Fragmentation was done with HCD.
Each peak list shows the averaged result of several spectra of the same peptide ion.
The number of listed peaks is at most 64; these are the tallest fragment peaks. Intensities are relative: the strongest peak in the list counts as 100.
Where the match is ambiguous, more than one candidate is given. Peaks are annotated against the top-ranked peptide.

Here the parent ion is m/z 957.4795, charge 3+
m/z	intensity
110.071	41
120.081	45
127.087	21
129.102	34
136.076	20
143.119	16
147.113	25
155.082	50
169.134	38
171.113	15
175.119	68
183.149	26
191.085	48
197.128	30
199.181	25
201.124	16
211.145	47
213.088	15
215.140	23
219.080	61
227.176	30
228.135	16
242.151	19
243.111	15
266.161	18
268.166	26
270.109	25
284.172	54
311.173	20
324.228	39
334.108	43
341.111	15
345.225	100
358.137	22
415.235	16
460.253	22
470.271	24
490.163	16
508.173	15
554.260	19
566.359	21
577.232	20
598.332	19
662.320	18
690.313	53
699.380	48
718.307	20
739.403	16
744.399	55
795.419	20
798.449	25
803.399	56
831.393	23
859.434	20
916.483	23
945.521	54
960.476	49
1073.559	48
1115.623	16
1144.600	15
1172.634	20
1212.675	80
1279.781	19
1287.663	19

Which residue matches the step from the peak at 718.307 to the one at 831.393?
That is a gap of 113.086, so it matches leucine or isoleucine (L/I) (residue mass 113.084).

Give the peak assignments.
147.113 is y1 +K | 284.172 is y2 +H | 470.271 is y4 +SV | 598.332 is y5 +Q | 699.380 is y6 +T | 798.449 is y7 +V | 945.521 is y8 +F | 1115.623 is y10 +GI | 1212.675 is y11 +P | 219.080 is b2 +M[+15.9949]A | 334.108 is b3 +D | 508.173 is b5 +SS | 718.307 is b7 +PL | 831.393 is b8 +L | 129.102 is y1-H2O | 266.161 is y2-H2O | 155.082 is b2-CH4SO | 270.109 is b3-CH4SO | 490.163 is b5-H2O | 191.085 is a2 | 690.313 is a7 | 803.399 is a8 | 268.166 is PGI internal | 324.228 is PLL internal | 358.137 is NEN internal | 415.235 is PGIF internal | 566.359 is PLLLE internal | 110.071 is H immonium | 120.081 is F immonium

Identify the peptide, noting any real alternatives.
M[+15.9949]ADSSPLLLELNENDPGIFVTQSVHK
Probability correct: 99%

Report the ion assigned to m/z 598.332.
The peak at m/z 598.332 comes from y5, that is, the last 5 residues (QSVHK), charge 1+.

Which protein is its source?
Constitutive ornithine decarboxylase (speC, P21169), residues 322 to 347.